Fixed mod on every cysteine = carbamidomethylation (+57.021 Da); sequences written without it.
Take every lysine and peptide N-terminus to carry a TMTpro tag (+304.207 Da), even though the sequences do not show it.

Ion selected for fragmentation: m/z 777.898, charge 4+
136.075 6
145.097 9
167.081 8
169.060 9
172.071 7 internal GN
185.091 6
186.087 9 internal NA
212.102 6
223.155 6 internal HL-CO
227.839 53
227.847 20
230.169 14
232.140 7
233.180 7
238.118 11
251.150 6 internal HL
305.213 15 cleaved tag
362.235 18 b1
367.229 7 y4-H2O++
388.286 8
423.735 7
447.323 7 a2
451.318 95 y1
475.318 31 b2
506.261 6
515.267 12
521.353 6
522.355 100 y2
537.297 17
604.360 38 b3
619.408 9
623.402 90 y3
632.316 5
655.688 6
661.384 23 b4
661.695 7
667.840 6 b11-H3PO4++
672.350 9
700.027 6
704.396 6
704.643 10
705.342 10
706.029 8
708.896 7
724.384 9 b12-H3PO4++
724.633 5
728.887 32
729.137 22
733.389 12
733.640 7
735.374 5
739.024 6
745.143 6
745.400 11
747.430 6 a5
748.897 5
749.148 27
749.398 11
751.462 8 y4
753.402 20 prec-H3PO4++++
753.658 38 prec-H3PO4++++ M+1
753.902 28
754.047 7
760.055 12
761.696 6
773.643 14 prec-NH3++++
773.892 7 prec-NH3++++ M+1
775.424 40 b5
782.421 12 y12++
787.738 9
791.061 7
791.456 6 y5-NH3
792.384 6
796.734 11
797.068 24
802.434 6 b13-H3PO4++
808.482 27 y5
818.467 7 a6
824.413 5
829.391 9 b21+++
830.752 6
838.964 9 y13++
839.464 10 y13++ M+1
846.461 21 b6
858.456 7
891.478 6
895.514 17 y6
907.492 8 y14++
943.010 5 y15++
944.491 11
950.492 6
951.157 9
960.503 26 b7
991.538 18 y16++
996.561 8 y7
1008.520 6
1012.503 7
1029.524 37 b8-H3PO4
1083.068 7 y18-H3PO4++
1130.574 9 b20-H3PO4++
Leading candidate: GLEGNANS(+79.97)PAHLRGPEQTSGQTAK (99%)
Modifications: phosphorylation on S8
Monoisotopic mass: 3107.5646 Da
Intensity explained: 58%
Bond coverage: 19 of 23
Protein: Biorientation of chromosomes in cell division protein 1-like 1 (BOD1L1, Q8NFC6)
Position in protein: 2494-2517
Observed mass: 3107.563 Da
Stretches of unproven order: R13-Q17

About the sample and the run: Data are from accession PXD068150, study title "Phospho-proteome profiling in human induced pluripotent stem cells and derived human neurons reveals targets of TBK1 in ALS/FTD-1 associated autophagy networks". The analysed material came from Homo sapiens. The study identifies TBK1 phosphorylation targets linked to ALS/FTD by comparing isogenic induced pluripotent stem cell lines with different TBK1 genotypes, both as proliferating stem cells and as induced excitatory neurons. Samples were multiplexed with TMTpro 18-plex labels and analysed by phosphoproteomics normalised to protein abundance. Experimental condition: method: TMTpro 18-plex, Orbitrap HCD MS2. The peptides result from digestion with trypsin. Fragmentation mode: HCD.